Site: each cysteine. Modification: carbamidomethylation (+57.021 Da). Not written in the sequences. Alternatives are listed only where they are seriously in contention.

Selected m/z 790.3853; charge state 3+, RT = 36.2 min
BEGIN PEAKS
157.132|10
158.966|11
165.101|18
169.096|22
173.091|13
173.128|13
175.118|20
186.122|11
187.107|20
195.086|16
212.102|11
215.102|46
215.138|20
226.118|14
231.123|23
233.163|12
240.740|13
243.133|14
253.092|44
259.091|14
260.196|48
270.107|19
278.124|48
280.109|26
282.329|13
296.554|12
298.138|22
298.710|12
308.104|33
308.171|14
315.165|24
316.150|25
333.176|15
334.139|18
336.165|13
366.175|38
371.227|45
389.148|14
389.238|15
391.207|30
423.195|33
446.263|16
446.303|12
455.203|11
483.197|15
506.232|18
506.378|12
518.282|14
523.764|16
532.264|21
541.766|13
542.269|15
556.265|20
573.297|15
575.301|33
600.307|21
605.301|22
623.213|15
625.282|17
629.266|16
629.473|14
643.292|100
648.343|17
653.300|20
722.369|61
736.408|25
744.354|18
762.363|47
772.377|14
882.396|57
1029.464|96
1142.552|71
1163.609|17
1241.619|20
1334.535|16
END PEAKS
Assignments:
1029.464: y8
1142.552: y9
722.369: y6
882.396: y7
260.196: y2
215.102: b2
371.227: y3-H2O
575.301: y5
316.150: b3
605.301: b11-H2O 2+
298.138: b3-H2O
187.107: a2
1241.619: y10
334.139: int(FGE)
506.232: y8-H2O 2+
1163.609: b11-CH4SO
389.238: y3
518.282: y4
Peptide candidates:
1. VDTALKHDM[+15.9949]TVIFCFGEELK (very high)
Modified residues: oxidation on M9 | Chemical formula: C105H165N25O33S2 | Calculated mass: 2368.1443 Da | Precursor error: -4.3 ppm | Intensity explained: 36% | Cleavages seen: 11 of 19 | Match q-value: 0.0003 | Order not shown by the fragments: V1-D2, A4-T10, L19-K20

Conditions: Taxonomy: Flavobacterium johnsoniae UW101. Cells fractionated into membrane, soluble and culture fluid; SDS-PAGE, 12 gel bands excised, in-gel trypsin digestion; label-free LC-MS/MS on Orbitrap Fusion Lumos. Sample conditions: strain: UW101; material: soluble fraction; extract: SDS-PAGE gel bands, trypsin digest. The protease used was trypsin. Data were collected on Orbitrap Fusion Lumos.